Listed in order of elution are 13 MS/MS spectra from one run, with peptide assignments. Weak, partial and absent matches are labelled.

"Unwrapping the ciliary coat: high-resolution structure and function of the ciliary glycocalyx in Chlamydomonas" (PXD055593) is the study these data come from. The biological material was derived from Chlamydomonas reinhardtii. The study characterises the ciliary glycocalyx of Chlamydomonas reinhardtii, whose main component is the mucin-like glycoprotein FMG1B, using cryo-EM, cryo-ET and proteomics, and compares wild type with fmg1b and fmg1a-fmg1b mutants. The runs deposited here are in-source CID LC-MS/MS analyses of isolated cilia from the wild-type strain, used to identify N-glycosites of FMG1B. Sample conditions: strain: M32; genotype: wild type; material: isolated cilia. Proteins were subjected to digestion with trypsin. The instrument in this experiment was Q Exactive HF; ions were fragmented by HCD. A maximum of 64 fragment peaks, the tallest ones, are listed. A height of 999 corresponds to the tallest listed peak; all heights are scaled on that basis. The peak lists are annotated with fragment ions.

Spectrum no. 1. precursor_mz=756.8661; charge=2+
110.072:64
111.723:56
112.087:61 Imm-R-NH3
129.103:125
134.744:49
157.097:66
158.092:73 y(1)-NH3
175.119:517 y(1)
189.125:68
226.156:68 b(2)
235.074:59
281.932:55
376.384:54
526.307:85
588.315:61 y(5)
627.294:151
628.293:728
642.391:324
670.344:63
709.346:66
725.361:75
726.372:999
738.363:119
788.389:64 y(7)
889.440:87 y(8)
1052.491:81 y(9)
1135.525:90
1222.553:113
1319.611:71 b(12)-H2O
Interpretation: KPSM(ox)YTEANVAER picked at isotope +1 [firm]
Modified residues: oxidation on M4
Molecular formula: C63H102N18O23S
Protein: Uncharacterized protein (CHLRE_13g573500v5, A8HSW0)

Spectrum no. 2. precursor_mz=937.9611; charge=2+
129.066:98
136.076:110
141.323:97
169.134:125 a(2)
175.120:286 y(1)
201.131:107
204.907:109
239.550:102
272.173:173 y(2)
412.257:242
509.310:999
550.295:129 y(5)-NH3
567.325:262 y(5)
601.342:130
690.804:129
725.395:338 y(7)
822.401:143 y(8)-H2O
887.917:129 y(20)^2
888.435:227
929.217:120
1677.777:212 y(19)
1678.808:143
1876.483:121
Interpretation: VPPSGGAGGEAGPDSAPPTPR picked at isotope +1 [good]
Modified residues: none
Molecular formula: C79H124N24O29
Protein: Uncharacterized protein (CHLRE_06g305251v5, A0A2K3DR91)

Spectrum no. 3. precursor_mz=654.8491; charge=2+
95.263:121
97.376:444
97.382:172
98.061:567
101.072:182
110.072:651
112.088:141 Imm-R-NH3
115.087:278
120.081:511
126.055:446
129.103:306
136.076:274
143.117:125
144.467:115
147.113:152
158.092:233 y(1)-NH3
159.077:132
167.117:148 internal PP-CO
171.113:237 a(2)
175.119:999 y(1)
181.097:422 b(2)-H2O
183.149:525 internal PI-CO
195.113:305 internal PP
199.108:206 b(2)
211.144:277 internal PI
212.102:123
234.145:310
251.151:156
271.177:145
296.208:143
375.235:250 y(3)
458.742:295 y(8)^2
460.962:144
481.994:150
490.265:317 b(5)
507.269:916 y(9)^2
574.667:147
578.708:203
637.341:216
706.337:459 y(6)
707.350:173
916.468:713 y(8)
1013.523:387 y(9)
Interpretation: PTPPPITDDLSR [firm]
Modified residues: none
Molecular formula: C57H93N15O20

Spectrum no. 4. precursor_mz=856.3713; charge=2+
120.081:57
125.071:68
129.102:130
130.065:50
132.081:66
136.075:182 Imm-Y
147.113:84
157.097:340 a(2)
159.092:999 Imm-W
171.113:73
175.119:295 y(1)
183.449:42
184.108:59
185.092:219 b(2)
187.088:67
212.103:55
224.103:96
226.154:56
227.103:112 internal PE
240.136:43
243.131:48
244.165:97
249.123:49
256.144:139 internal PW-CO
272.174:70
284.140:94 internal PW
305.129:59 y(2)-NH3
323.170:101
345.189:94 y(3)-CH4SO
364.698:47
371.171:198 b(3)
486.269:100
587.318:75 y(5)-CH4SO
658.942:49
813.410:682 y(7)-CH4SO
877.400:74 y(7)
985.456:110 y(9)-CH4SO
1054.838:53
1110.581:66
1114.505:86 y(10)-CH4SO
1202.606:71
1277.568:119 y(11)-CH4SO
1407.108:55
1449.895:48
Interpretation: SPWYEGDPELESM(ox)R [speculative]

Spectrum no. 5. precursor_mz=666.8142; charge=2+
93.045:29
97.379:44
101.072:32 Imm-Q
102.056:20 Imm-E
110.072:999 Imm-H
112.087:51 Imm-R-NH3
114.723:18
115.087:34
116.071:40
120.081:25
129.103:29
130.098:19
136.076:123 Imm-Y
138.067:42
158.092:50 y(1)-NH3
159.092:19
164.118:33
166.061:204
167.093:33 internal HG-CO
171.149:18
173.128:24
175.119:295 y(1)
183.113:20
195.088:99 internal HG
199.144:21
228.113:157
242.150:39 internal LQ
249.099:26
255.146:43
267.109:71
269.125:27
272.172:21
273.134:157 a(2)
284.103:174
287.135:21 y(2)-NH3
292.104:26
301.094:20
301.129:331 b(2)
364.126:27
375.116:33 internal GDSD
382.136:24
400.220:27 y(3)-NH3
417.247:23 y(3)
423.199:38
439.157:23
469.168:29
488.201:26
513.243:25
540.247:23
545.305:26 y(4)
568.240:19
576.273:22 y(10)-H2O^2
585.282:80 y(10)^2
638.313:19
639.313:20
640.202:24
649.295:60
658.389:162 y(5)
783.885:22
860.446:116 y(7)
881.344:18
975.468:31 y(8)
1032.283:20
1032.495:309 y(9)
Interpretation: YHGDSDLQLER [firm]
Modified residues: none
Molecular formula: C56H85N17O21
Protein: Tubulin beta-1/beta-2 chain (TUBB1, P04690)

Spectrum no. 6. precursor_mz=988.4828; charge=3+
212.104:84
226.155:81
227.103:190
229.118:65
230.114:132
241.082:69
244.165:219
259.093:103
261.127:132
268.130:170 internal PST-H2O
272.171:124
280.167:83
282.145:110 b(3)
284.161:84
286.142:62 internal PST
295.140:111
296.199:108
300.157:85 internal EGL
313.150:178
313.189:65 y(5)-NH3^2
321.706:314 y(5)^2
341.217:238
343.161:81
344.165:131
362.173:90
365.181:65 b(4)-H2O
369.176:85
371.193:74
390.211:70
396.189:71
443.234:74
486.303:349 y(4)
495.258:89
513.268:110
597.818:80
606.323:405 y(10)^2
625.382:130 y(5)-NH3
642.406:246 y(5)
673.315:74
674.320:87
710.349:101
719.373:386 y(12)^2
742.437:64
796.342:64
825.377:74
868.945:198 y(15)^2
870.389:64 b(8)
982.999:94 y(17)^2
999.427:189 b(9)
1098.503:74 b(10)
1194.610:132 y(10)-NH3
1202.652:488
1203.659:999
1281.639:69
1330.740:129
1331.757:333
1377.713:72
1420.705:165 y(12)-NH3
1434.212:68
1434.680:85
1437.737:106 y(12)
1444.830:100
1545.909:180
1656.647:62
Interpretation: PPSTTQEEEVEGLEPEPVEEDRPLTR [good]
Modified residues: none
Molecular formula: C125H199N33O50
Protein: Outer dynein arm protein 1 (ODA1, A8JF70)

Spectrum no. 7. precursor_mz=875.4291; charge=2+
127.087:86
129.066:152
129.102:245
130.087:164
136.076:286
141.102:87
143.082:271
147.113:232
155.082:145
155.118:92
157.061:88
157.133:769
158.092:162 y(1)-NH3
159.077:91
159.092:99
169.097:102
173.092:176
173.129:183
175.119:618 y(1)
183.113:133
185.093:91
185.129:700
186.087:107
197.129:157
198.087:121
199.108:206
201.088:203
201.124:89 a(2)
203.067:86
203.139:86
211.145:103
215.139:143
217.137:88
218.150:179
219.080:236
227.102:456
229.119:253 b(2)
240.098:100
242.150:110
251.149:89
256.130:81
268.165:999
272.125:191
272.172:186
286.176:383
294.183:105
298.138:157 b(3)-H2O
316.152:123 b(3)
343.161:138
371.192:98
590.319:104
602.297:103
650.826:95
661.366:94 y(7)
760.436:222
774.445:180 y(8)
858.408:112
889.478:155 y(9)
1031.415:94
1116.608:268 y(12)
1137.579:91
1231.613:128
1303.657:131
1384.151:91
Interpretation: LDSMADGGLDLAAGLSSR picked at isotope +1 [firm]
Modified residues: none
Molecular formula: C71H121N21O28S
Protein: Nephrocystin 3-like N-terminal domain-containing protein (CHLRE_12g512750v5, A0A2K3D2H6)

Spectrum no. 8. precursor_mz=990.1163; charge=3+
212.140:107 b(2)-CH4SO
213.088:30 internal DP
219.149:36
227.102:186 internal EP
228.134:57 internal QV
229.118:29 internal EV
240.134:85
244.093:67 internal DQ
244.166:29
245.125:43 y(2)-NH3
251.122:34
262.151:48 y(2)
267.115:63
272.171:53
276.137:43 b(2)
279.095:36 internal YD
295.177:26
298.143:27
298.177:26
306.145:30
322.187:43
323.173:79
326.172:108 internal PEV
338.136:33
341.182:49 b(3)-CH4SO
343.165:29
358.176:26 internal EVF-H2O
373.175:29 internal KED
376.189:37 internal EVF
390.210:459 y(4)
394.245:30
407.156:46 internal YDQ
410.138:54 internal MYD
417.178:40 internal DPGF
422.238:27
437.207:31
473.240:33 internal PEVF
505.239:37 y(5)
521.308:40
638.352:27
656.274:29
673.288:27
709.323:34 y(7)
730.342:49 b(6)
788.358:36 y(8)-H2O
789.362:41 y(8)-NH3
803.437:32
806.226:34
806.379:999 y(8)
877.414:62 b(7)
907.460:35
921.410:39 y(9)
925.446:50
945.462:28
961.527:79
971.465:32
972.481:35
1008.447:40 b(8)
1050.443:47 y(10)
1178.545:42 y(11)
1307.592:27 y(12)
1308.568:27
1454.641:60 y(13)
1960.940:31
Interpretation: KM(ox)EPEVFMYDQVFEKEDPGFDGASR picked at isotope +1 [good]
Modified residues: oxidation on M2
Molecular formula: C131H191N31O44S2
Protein: Uncharacterized protein (CHLRE_10g424250v5, A8ICC1)

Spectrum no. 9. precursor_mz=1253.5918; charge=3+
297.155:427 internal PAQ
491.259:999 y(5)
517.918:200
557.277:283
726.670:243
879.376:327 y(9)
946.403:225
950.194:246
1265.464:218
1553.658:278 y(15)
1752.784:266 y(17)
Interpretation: LPPAQYATDMLNIGNGPGGHAQMATIEEGSEDGTTGR picked at isotope +2 [tentative] or LPPAQYATDMLNIGN(deam)GPGGHAQMATIEEGSEDGTTGR picked at isotope +1 [speculative]
Deamidation and a 13C precursor both add about 1 Da.

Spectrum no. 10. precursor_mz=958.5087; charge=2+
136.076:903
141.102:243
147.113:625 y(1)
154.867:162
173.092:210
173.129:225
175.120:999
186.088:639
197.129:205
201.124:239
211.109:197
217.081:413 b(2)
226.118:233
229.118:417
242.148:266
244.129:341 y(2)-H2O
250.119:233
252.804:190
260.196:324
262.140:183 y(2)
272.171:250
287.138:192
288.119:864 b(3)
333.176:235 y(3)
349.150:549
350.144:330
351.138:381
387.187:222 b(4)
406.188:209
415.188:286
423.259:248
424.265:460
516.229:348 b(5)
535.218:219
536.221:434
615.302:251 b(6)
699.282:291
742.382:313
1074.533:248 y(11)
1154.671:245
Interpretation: TDAVEVLLAAGADKDIADK picked at isotope +1 [firm]
Modified residues: none
Molecular formula: C82H139N21O31
Protein: Heterokaryon incompatibility domain-containing protein (CHLRE_05g245700v5, A0A2K3DS63)

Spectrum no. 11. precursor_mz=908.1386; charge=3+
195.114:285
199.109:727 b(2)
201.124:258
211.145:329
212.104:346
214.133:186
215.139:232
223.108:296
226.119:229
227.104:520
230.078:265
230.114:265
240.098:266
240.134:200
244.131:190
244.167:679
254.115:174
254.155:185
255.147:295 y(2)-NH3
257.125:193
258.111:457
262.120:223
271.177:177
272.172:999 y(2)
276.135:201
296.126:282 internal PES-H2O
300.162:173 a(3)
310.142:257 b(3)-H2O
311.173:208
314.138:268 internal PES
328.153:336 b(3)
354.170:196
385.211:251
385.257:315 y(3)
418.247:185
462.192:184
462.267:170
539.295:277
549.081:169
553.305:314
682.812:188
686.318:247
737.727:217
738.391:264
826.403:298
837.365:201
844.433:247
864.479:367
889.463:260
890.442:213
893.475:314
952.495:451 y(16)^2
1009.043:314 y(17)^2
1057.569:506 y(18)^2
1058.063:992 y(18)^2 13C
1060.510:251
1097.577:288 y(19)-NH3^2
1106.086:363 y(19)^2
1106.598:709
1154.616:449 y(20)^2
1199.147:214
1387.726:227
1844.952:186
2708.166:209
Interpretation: TPESPPPLTSTYTIFHGERPELPR [good]
Modified residues: none
Molecular formula: C123H188N32O38
Protein: Uncharacterized protein (CHLRE_11g467582v5, A0A2K3D7C7)

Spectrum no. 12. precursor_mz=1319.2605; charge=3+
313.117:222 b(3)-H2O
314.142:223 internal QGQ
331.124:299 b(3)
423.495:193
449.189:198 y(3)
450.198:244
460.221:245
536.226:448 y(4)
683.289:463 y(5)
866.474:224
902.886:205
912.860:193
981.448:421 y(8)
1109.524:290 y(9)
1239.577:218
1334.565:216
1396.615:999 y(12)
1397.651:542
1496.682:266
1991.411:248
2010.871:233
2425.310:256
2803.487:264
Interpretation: NSETTVGGVC(cam)LEYDTNAGPTNFMVGTEQGQIFSC(cam)NR picked at isotope +2 [tentative] or NSETTVGGVC(cam)LEYDTNAGPTN(deam)FMVGTEQGQIFSC(cam)NR picked at isotope +1 [speculative]
Deamidation and a 13C precursor both add about 1 Da.

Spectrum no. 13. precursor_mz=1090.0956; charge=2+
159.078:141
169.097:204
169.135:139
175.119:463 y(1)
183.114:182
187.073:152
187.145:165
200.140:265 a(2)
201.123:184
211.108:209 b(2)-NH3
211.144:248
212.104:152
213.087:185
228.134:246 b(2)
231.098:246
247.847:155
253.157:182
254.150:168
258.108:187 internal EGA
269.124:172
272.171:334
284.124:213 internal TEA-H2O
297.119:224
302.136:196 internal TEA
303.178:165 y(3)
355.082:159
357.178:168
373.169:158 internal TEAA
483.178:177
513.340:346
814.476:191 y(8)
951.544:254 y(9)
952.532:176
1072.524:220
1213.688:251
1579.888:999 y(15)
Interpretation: QVTEAAPLGVYVHGLVLEGAR [good]
Modified residues: none
Molecular formula: C98H159N27O29